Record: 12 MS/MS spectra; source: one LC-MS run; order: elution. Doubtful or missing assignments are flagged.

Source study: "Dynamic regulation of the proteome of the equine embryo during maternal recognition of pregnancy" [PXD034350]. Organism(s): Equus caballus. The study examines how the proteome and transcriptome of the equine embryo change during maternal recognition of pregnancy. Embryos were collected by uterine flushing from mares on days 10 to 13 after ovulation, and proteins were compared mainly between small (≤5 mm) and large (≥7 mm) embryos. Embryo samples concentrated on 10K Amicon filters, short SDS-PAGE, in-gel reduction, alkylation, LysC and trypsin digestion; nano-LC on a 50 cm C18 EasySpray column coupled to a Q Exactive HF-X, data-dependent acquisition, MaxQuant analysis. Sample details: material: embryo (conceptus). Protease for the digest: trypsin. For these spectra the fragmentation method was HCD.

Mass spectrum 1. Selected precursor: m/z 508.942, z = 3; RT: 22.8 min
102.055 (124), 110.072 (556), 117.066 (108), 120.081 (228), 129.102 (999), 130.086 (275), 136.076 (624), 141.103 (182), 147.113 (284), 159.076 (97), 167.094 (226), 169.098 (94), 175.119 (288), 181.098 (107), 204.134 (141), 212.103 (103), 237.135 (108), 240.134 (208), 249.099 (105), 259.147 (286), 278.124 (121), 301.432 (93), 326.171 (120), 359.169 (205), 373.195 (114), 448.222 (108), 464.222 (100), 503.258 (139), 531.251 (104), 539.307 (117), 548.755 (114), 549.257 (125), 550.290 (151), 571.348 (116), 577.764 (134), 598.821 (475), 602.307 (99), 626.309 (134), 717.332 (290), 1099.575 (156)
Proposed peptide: KEAPPMEK(carb)PEVVK
ID confidence: 35%
Precursor neutral mass: 1523.804 Da
What each peak is: 102.055 [imm. E], 129.102 [y_1-H2O], 130.086 [y_1-NH3], 147.113 [y_1], 240.134 [b_2-H2O], 326.171 [int PEV], 503.258 [precursor-NH3(3+)], 550.290 [y_9(2+)], 571.348 [y_5], 598.821 [y_10(2+)], 1099.575 [y_9]

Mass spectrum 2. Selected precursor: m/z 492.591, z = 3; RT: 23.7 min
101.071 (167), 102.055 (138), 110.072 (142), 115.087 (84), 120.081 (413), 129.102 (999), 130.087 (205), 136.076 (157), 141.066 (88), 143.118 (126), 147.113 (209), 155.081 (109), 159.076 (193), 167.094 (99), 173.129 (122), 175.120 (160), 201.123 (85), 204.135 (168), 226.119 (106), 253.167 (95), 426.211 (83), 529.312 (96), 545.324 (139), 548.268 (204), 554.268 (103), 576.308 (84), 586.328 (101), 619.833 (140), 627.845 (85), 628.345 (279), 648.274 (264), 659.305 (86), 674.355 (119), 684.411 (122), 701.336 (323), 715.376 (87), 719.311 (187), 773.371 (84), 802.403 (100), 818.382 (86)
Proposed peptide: IRFQESEE(cam)RPK
ID confidence: 45%
Next best: IRFQESE(cam)ERPK 25%
Precursor neutral mass: 1474.751 Da
What each peak is (best match): 101.071 [imm. Q], 102.055 [imm. E], 120.081 [imm. F], 129.102 [y_1-H2O], 130.087 [y_1-NH3], 147.113 [y_1], 253.167 [b_2-NH3], 545.324 [b_4], 586.328 [y_4], 674.355 [b_5], 715.376 [y_5], 802.403 [y_6]

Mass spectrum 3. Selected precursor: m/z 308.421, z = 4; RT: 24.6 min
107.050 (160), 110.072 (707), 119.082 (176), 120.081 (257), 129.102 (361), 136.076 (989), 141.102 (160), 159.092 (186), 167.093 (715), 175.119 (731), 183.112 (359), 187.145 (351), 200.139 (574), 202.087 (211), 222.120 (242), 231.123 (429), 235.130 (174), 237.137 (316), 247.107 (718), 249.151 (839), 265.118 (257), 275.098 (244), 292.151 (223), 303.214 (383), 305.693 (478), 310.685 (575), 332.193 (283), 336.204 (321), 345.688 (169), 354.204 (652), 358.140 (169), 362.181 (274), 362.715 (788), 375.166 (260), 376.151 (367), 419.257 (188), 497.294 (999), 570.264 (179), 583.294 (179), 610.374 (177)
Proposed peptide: EYTINIH(cam)KR
ID confidence: 75%
Precursor neutral mass: 1229.655 Da
What each peak is: 110.072 [imm. H], 136.076 [imm. Y], 175.119 [y_1], 249.151 [y_3(2+)], 265.118 [a_2], 303.214 [y_2], 305.693 [y_4(2+)], 354.204 [y_5-NH3(2+)], 362.715 [y_5(2+)], 376.151 [b_3-H2O], 419.257 [y_6(2+)], 497.294 [y_3], 610.374 [y_4]

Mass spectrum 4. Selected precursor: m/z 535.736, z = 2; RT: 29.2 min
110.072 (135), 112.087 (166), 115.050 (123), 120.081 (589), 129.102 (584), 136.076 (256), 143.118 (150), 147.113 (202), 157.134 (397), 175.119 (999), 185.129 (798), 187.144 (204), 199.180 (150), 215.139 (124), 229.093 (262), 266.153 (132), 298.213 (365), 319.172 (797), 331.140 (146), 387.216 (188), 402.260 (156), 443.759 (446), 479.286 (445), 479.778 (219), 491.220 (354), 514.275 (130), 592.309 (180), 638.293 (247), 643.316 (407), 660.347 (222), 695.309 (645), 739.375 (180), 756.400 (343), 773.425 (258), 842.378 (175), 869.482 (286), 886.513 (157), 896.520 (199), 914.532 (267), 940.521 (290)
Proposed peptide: no peptide assigned
Precursor neutral mass: 1069.457 Da

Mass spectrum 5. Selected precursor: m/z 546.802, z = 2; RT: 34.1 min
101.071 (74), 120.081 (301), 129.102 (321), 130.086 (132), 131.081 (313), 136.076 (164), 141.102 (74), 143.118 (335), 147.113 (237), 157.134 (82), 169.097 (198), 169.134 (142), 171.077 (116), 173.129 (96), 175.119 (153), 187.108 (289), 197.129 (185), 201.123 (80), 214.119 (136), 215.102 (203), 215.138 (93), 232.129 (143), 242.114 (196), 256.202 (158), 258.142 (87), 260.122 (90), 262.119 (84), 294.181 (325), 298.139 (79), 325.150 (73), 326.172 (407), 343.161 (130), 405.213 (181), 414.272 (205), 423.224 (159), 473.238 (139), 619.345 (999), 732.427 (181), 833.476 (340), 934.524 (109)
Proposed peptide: (cam)-TTTLPVEFK
ID confidence: 90%
Theoretical neutral mass: 1091.5863 Da; Precursor neutral mass: 1091.589 Da; Residues whose order the peaks leave open: P5-V6
What each peak is: 120.081 [imm. F], 129.102 [y_1-H2O], 130.086 [y_1-NH3], 131.081 [a_1], 147.113 [y_1], 169.134 [int PV-CO], 197.129 [int PV], 215.138 [int TL], 232.129 [a_2], 242.114 [b_2-H2O], 260.122 [b_2], 294.181 [y_2], 326.172 [int PVE], 343.161 [b_3-H2O], 405.213 [y_3-H2O], 423.224 [y_3], 473.238 [int PVEF], 619.345 [y_5], 732.427 [y_6], 833.476 [y_7], 934.524 [y_8]

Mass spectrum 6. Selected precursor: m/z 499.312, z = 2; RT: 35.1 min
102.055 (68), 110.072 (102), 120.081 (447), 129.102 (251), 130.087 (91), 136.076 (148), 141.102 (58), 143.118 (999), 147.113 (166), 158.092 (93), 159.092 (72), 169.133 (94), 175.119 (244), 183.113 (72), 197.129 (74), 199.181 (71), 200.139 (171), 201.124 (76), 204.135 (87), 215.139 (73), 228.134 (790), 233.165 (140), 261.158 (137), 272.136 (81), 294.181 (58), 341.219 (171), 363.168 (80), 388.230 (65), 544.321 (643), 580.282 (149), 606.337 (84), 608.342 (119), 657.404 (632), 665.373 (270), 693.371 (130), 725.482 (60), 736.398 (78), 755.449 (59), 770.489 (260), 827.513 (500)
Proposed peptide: (cam)-LGIIGVVNR
ID confidence: 85%
Theoretical neutral mass: 996.6080 Da; Precursor neutral mass: 996.609 Da; Residues whose order the peaks leave open: G5-V6, V7-N8
What each peak is: 143.118 [a_1], 158.092 [y_1-NH3], 175.119 [y_1], 200.139 [a_2], 228.134 [b_2], 272.136 [y_2-NH3], 341.219 [b_3], 388.230 [y_3], 544.321 [y_5], 657.404 [y_6], 770.489 [y_7], 827.513 [y_8]

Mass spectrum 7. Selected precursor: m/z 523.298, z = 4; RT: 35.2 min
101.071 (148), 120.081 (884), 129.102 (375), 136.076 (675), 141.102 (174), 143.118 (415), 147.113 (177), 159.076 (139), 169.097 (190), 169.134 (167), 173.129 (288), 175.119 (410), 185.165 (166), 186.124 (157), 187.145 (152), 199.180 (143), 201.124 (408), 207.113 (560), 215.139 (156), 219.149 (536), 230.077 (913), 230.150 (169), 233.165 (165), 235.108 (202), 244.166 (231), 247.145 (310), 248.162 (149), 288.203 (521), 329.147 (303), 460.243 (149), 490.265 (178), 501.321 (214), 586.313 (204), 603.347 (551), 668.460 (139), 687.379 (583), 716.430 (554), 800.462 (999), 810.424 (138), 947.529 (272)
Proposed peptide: no reliable match
Precursor neutral mass: 2089.163 Da

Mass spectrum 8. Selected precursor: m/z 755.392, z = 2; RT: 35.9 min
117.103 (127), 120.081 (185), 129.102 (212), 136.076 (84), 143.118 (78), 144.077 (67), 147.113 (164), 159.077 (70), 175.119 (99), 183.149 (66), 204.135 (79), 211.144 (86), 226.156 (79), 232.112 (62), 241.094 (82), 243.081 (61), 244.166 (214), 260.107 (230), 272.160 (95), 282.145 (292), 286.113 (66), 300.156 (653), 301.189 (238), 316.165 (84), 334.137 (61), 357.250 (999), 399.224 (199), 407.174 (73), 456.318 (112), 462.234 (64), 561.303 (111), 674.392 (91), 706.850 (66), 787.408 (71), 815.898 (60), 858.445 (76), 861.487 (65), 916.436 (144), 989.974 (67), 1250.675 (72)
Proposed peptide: VC(cam)FELFAD(cam)KVPK
ID confidence: 25%
Next best: VC(cam)FELFADK(cam)VPK 10%
Precursor neutral mass: 1508.769 Da
What each peak is (best match): 120.081 [imm. F], 129.102 [y_1-H2O], 147.113 [y_1], 226.156 [y_2-H2O], 232.112 [a_2], 244.166 [y_2], 260.107 [b_2], 407.174 [b_3], 861.487 [y_7], 1250.675 [y_10]

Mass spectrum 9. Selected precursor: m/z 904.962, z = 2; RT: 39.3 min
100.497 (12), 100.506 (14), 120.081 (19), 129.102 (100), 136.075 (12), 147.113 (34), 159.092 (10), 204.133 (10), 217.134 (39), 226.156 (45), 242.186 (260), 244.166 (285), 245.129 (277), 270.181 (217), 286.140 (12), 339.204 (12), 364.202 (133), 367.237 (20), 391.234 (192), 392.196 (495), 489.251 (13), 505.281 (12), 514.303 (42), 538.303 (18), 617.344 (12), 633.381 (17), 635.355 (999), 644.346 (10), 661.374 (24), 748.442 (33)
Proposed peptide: (cam)-EVGVYEALKDDSWLK
ID confidence: 10%
Next best: EVGVYE(cam)ALKDDSWLK 10%; EVGVYEALKDD(cam)SWLK 5%; EVGVYEALKD(cam)DSWLK 5%
Precursor neutral mass: 1807.909 Da
What each peak is (best match): 129.102 [y_1-H2O], 136.075 [imm. Y], 147.113 [y_1], 159.092 [imm. W], 242.186 [y_2-H2O], 286.140 [b_2], 538.303 [y_9(2+)]

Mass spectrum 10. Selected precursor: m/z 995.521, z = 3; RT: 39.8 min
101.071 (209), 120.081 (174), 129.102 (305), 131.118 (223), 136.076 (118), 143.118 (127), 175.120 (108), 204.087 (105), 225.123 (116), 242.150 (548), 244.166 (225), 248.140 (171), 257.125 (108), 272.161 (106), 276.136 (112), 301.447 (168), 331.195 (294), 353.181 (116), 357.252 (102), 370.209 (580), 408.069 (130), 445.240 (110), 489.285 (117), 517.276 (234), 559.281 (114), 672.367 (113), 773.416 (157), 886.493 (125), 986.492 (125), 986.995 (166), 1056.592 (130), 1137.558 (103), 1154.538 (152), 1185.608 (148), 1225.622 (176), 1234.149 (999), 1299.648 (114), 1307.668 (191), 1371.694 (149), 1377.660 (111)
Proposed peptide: LQQFPGGSVDLQREDSGIGILTLNNPSK as its M+1 isotope
ID confidence: 90%
Theoretical neutral mass: 2982.5411 Da; Precursor neutral mass: 2983.541 Da (M+1 peak); Residues whose order the peaks leave open: L1-Q2, G6-I18, G19-I20, P26-K28
What each peak is: 101.071 [imm. Q], 120.081 [imm. F], 129.102 [y_1-H2O], 225.123 [b_2-NH3], 242.150 [b_2], 248.140 [int QF-CO], 257.125 [int QQ], 276.136 [int QF], 331.195 [y_3], 353.181 [b_3-NH3], 370.209 [b_3], 445.240 [y_4], 489.285 [a_4], 517.276 [b_4], 559.281 [y_5], 672.367 [y_6], 773.416 [y_7], 886.493 [y_8], 1056.592 [y_10], 1185.608 [y_23(2+)], 1225.622 [y_24-NH3(2+)], 1234.149 [y_24(2+)], 1307.668 [y_25(2+)], 1371.694 [y_26(2+)]

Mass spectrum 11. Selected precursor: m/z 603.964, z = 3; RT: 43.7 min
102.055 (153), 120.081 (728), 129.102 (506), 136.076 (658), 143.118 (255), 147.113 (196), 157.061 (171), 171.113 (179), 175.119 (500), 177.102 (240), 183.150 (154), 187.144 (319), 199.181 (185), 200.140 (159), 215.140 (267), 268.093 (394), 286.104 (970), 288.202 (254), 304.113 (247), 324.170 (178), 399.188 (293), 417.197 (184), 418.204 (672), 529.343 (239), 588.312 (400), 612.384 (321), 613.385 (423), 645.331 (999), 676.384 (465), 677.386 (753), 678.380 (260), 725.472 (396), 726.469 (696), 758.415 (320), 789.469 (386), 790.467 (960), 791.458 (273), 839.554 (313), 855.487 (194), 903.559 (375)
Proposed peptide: DAFQNAYLELGGLGE(cam)R
ID confidence: 40%
Precursor neutral mass: 1808.870 Da
What each peak is: 102.055 [imm. E], 120.081 [imm. F], 136.076 [imm. Y], 175.119 [y_1], 418.204 [y_3], 588.312 [y_5], 645.331 [y_6], 758.415 [y_7]

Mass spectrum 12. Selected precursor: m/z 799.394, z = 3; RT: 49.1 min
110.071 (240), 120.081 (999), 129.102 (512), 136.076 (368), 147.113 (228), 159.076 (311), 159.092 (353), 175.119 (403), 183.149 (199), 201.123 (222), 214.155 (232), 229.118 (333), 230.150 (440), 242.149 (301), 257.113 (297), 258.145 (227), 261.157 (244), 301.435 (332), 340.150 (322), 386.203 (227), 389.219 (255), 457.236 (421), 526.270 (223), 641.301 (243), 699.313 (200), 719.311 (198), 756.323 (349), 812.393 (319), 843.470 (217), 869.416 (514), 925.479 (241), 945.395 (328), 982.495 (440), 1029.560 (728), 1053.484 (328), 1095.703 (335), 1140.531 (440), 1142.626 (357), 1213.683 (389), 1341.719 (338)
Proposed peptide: DAFDRNPELENLLLDD(cam)FFR
ID confidence: 25%
Precursor neutral mass: 2395.160 Da
What each peak is: 120.081 [imm. F], 159.076 [a_2], 175.119 [y_1], 641.301 [y_4], 699.313 [b_12-NH3(2+)], 719.311 [b_6], 756.323 [y_5], 812.393 [b_14-NH3(2+)], 869.416 [y_6], 945.395 [b_8], 982.495 [y_7]